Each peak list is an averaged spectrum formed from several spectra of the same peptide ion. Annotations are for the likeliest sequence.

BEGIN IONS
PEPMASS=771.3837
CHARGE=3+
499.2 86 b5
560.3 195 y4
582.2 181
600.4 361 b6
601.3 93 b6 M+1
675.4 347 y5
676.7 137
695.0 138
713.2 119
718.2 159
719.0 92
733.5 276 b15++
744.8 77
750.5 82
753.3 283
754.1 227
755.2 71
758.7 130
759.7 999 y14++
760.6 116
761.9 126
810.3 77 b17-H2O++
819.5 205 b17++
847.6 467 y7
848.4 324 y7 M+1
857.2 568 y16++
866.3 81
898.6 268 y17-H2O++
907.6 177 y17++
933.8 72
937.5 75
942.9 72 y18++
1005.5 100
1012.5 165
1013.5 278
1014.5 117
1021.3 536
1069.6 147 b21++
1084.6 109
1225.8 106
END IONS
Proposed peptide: VLSQATPPTAGEAELATDQQER (confidence 90%)
Mods: none | Molecular formula: C96H158N28O38 | Protein: Hsp70-binding protein 1 (Hspbp1, Q6IMX7) | Location: 97-118 | Order taken from the database: V1-Q4, T9-L15, A16-T17, Q19-E21

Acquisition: This sample is of Rattus norvegicus origin. The spectra were recorded with CID fragmentation. Fragment masses are of low resolution, good to about 0.5 m/z.